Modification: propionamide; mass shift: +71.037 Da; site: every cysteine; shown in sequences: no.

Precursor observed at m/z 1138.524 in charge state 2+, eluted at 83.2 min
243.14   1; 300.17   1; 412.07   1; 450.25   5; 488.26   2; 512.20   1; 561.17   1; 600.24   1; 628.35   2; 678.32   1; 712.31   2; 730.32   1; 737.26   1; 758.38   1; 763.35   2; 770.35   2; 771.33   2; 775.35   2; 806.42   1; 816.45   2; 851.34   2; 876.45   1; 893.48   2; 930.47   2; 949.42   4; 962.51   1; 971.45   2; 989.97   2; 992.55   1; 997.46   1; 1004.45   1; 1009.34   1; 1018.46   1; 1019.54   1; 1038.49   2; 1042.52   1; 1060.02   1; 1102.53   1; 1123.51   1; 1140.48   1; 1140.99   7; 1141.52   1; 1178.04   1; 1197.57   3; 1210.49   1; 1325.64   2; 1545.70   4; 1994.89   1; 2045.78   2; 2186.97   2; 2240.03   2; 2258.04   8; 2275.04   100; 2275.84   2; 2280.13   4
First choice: LQVYCDM(+15.99)TTDGGGWIVFQR - low
Peak annotations: 450.25 [y3], 775.35 [b6-H2O], 678.32 [b5], 1019.54 [y9], 962.51 [y8]

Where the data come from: The material is from Homo sapiens. The proteins underwent trypsin digestion. Spectra were acquired on timsTOF Pro.